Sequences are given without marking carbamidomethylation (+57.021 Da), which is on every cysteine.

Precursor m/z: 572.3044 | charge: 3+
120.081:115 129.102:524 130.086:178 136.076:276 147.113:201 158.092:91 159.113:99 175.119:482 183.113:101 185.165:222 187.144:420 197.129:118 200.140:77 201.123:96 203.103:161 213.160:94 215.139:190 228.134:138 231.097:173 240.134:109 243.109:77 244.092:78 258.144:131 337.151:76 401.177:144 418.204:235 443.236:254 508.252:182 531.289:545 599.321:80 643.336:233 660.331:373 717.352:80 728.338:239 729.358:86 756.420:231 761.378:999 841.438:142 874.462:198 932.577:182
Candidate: LNQKDEIITEINER, near certain
Error: +1.0 ppm; Intensity explained: 56%; Bonds covered: 8 of 13; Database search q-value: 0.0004; Taxon: Treponema denticola
Labelled peaks: 761.378 = y6+; 531.289 = y4+; 175.119 = y1+; 187.144 = int(IT-CO); 660.331 = y5+; 418.204 = y3+; 874.462 = y7+; 215.139 = int(IT); 231.097 = int(TE); 203.103 = int(TE-CO); 401.177 = y3-NH3+; 841.438 = b7+; 228.134 = b2+; 197.129 = int(IT-H2O); 158.092 = y1-NH3+; 599.321 = b5+; 244.092 = int(NE); 200.140 = a2+; 243.109 = int(NQ)

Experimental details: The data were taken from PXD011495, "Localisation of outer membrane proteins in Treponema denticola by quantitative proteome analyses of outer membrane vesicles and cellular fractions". Sample species: Treponema denticola ATCC 35405. Sample conditions: strain: ATCC 35405. The proteins were cleaved with trypsin. Instrument: Q Exactive.